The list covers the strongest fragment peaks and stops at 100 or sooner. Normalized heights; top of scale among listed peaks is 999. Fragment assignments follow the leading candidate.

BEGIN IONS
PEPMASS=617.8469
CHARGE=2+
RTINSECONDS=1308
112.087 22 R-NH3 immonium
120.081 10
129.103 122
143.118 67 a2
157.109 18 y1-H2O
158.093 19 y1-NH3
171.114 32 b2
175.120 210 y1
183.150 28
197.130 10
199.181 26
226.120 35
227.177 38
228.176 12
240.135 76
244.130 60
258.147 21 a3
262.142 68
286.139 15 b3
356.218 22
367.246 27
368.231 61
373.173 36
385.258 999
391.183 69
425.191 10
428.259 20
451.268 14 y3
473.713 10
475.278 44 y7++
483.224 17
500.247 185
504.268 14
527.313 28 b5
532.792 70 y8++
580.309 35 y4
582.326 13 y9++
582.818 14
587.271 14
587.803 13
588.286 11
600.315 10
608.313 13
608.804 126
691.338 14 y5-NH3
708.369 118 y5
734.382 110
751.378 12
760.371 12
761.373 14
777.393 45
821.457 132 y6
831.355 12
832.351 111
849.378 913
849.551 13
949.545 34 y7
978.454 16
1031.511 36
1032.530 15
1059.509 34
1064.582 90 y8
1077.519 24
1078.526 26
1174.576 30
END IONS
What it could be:
1. AVDKLQELYR (prob. 99%)
Mods: none
Chemical formula: C55H91N15O17
Calculated monoisotopic mass: 1233.6717 Da
Precursor mass error: +6.1 ppm
Bond coverage: 8 of 9
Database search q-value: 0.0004
Protein match: succinate dehydrogenase (SAMN02745219_01469, A0A1M6FHB4)
Position in protein: 492-501
Residues the ladder does not order: L8-Y9
Likely co-fragmented peptide: RVEDSFDPIR, charge 2, m/z 617.32; its peaks: 385.26 y3, 500.25 b4, 734.38 y6, 849.38 b7, 978.45 y8, 1059.51 b9, 1077.52 y9

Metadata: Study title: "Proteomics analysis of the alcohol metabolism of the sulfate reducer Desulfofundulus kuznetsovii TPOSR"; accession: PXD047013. Sampled organism(s): Desulfofundulus sp. TPOSR. Conditions of this sample: strain: TPOSR (DSM 110707); genome: GCF_011393055.1; material: cells; treatment: lactate (20 mM) as electron donor; time: mid-exponential phase. Digest: trypsin. Peptides were fragmented with HCD and the spectra were recorded on Orbitrap Exploris 480.